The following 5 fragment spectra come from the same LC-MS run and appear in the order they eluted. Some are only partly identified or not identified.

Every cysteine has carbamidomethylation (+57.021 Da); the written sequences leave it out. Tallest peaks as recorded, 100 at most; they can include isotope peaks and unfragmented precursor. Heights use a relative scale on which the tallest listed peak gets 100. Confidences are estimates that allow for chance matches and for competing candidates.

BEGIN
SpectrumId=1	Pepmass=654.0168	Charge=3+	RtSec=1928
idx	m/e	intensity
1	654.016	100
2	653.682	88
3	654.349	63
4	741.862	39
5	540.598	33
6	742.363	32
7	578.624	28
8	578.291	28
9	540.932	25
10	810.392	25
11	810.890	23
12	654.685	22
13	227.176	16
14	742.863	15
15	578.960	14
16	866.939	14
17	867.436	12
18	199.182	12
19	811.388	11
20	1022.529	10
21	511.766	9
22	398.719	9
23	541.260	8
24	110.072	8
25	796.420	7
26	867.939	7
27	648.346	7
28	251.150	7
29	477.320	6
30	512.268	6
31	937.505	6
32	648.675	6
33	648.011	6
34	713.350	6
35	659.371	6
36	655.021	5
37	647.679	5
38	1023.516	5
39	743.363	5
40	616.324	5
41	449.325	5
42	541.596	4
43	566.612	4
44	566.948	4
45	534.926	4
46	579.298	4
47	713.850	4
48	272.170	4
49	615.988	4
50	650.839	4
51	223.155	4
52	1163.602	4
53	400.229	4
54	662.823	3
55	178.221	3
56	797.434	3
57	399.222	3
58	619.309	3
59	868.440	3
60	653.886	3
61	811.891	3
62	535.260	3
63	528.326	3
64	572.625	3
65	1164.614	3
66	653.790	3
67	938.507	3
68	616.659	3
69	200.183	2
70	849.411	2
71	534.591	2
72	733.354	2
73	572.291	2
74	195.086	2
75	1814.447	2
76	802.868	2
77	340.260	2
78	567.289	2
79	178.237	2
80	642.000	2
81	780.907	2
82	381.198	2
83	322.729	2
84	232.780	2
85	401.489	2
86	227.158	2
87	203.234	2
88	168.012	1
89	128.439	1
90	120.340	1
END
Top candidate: LILHGTSSQPEHMKQPR isolated at M+1
Certainty: 99%
Peak labels: 654.016: precursor³⁺ iso1, 653.682: precursor³⁺, 654.349: precursor³⁺ iso2, 741.862: y13²⁺, 540.598: y14³⁺, 742.363: y13²⁺ iso1, 578.624: y15³⁺ iso1, 578.291: y15³⁺, 540.932: y14³⁺ iso1, 810.392: y14²⁺, 810.890: y14²⁺ iso1, 654.685: precursor³⁺ iso3, 227.176: b2, 742.863: y13²⁺ iso2, 578.960: y15³⁺ iso2, 866.939: y15²⁺, 867.436: y15²⁺ iso1, 199.182: a2, 811.388: y14²⁺ iso2, 1022.529: y8, 511.766: y8²⁺, 398.719: y6²⁺, 110.072: immonium H, 796.420: y6, 867.939: y15²⁺ iso2, 648.346: precursor-H2O³⁺ iso2, 251.150: internal-LH, 477.320: b4, 512.268: y8²⁺ iso1, 937.505: b9, 648.675: precursor-H2O³⁺ iso3, 648.011: precursor-H2O³⁺ iso1, 713.350: y12²⁺, 659.371: y5, 647.679: precursor-H2O³⁺, 743.363: y13²⁺ iso3, 616.324: y16³⁺ iso1, 449.325: a4, 579.298: y15³⁺ iso3, 713.850: y12²⁺ iso1, 272.170: y2, 615.988: y16³⁺, 650.839: b12²⁺, 223.155: internal-LH-CO, 1163.602: b11, 400.229: y3, 662.823: y11²⁺, 399.222: y6²⁺ iso1, 619.309: y10²⁺, 868.440: y15²⁺ iso3, 811.891: y14²⁺ iso3, 528.326: y4, 1164.614: b11 iso1, 938.507: b9 iso1, 616.659: y16³⁺ iso2, 200.183: a2 iso1, 733.354: y13-NH3²⁺, 195.086: internal-HG, 340.260: b3

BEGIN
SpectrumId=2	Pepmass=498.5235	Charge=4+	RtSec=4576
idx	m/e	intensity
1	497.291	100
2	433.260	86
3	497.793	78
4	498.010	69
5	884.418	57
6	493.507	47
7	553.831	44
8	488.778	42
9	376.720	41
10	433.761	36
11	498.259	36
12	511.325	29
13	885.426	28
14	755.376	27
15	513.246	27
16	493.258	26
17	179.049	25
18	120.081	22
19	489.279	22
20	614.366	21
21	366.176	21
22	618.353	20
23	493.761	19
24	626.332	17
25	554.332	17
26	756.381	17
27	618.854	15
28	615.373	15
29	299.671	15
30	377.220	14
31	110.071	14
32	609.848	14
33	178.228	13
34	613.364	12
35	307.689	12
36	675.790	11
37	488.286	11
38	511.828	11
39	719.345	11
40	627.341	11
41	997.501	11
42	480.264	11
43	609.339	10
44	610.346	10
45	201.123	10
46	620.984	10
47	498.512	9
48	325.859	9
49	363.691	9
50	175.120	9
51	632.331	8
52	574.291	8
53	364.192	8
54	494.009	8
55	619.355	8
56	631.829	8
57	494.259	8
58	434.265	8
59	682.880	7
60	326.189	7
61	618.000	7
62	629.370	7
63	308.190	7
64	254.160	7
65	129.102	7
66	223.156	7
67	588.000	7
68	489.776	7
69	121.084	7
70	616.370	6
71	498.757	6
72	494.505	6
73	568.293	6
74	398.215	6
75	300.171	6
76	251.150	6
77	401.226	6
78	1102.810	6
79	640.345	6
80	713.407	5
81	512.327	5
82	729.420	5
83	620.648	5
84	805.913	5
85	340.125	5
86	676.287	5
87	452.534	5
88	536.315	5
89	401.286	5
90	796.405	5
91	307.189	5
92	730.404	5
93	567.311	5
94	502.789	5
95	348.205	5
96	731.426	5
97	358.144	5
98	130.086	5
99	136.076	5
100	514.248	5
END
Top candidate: DLHFLEELQLGHNRLR isolated at M+1
Certainty: 95%
Peak labels: 433.260: y7²⁺, 884.418: b7, 553.831: y9²⁺, 488.778: y8-NH3²⁺, 376.720: y6²⁺, 433.761: y7²⁺ iso1, 885.426: b7 iso1, 755.376: b6, 513.246: b4, 120.081: immonium F, 489.279: y8-NH3²⁺ iso1, 366.176: b3, 618.353: y10²⁺, 626.332: b5, 554.332: y9²⁺ iso1, 756.381: b6 iso1, 618.854: y10²⁺ iso1, 377.220: y6²⁺ iso1, 110.071: immonium H, 609.848: y10-NH3²⁺, 627.341: b5 iso1, 997.501: b8, 610.346: y10-NH3²⁺ iso1, 201.123: a2, 175.120: y1, 619.355: y10²⁺ iso2, 434.265: y7²⁺ iso2, 682.880: y11²⁺, 223.156: internal-LH-CO, 489.776: y8-NH3²⁺ iso2, 568.293: b14³⁺, 251.150: internal-LH, 730.404: y12-H2O²⁺, 348.205: y5²⁺, 514.248: b4 iso1

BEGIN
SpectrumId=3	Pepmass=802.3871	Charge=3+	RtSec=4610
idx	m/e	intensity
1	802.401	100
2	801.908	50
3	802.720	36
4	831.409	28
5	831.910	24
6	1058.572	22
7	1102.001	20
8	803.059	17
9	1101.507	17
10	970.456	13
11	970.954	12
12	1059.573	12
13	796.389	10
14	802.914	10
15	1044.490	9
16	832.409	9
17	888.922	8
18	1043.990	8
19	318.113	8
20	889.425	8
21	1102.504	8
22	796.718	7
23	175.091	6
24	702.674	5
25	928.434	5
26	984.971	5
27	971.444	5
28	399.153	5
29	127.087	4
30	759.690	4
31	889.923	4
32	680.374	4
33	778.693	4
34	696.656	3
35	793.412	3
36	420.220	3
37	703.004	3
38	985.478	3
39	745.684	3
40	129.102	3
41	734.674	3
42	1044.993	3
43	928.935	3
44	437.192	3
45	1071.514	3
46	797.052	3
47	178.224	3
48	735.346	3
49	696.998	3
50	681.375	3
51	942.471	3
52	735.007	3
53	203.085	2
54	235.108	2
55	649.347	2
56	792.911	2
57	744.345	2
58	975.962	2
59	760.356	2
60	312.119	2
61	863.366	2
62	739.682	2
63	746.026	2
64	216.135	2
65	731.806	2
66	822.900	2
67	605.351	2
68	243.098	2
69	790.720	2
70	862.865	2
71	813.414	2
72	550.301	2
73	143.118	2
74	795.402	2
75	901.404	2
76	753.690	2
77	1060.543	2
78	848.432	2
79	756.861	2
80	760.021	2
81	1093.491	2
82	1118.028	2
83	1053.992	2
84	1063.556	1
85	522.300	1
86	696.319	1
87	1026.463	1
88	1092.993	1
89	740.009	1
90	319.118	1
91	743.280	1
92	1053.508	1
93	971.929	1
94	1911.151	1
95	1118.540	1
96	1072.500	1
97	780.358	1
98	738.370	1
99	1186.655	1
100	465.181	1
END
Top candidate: AVEHLDDLPGALSELSDLHAHK and a calcium ion in place of two protons (+37.947 Da), position not fixed by the fragments
Certainty: 40%
Peak labels: 796.389: precursor-H2O³⁺, 796.718: precursor-H2O³⁺ iso1, 702.674: y19³⁺, 928.434: y17²⁺, 984.971: y18²⁺, 703.004: y19³⁺ iso1, 985.478: y18²⁺ iso1, 745.684: y20³⁺, 129.102: y1-H2O, 928.935: y17²⁺ iso1, 797.052: precursor-H2O³⁺ iso2, 975.962: y18-H2O²⁺, 605.351: y5, 813.414: y15²⁺, 550.301: b5, 143.118: a2, 756.861: y14²⁺, 1118.028: y20²⁺, 1053.508: y19²⁺, 780.358: b7

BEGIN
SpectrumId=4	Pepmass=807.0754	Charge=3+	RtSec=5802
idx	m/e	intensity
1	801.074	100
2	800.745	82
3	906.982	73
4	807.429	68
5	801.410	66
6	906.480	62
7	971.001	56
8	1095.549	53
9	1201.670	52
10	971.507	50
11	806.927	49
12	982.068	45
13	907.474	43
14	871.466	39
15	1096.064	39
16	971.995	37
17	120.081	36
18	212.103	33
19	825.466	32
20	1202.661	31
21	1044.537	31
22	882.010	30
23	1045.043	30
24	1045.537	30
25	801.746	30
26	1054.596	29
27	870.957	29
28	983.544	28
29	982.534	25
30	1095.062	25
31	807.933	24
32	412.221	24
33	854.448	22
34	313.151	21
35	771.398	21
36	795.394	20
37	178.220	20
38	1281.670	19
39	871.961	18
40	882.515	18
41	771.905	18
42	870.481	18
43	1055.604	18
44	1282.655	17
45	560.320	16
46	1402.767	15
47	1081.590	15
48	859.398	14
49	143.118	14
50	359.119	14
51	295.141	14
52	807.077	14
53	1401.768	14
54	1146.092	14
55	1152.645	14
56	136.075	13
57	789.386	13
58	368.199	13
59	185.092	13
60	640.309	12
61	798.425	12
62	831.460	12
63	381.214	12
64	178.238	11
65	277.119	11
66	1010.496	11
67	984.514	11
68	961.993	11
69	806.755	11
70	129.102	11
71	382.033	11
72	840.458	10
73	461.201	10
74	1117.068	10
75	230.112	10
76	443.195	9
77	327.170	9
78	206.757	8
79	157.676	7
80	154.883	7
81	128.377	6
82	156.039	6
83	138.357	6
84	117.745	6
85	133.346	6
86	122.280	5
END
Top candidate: QTTFEAQAFLEAVQFFRQEK isolated at M+1
Certainty: 99%
Peak labels: 801.074: precursor-H2O³⁺ iso1, 800.745: precursor-H2O³⁺, 906.982: y15²⁺ iso1, 801.410: precursor-H2O³⁺ iso2, 906.480: y15²⁺, 971.001: y16²⁺, 971.507: y16²⁺ iso1, 871.466: y14²⁺ iso1, 120.081: immonium F, 212.103: b2-H2O, 1044.537: y17²⁺, 1045.043: y17²⁺ iso1, 1045.537: y17²⁺ iso2, 801.746: precursor-H2O³⁺ iso3, 870.957: y14²⁺, 983.544: y7 iso1, 982.534: y7, 1095.062: y18²⁺, 854.448: y6, 313.151: b3-H2O, 771.398: y12²⁺, 1281.670: y10, 871.961: y14²⁺ iso2, 771.905: y12²⁺ iso1, 560.320: y4, 1081.590: y8, 859.398: b8-H2O, 798.425: y13-NH3²⁺, 277.119: internal-FE, 961.993: y16-H2O²⁺, 129.102: y1-H2O, 461.201: b4-NH3, 230.112: b2

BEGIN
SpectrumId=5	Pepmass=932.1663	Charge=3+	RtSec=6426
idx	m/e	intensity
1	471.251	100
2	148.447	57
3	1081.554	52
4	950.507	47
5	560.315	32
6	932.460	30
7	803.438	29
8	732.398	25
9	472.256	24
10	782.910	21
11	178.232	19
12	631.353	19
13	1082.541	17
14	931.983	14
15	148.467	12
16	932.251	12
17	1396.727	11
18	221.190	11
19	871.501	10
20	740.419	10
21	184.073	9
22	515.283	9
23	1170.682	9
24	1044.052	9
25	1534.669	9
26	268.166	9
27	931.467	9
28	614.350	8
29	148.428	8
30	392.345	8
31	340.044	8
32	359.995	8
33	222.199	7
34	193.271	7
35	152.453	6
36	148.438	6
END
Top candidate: ITAASAVSGIIADLDTTIMFATAGTLNR
Certainty: 90%
Peak labels: 1081.554: y10, 950.507: y9, 560.315: y5, 803.438: y8, 732.398: y7, 631.353: y6, 1396.727: y13, 515.283: b6, 268.166: b3-H2O, 614.350: b7

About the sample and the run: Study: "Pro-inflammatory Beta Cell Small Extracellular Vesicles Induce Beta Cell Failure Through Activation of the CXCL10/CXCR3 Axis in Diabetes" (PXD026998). The sample originates from Mus musculus. Conditions of this sample: strain: MIN6; material: small extracellular vesicles from beta cells; treatment: pro-inflammatory cytokines. The digest was prepared with trypsin. The instrument in this experiment was Orbitrap Fusion Lumos; ions were fragmented by HCD.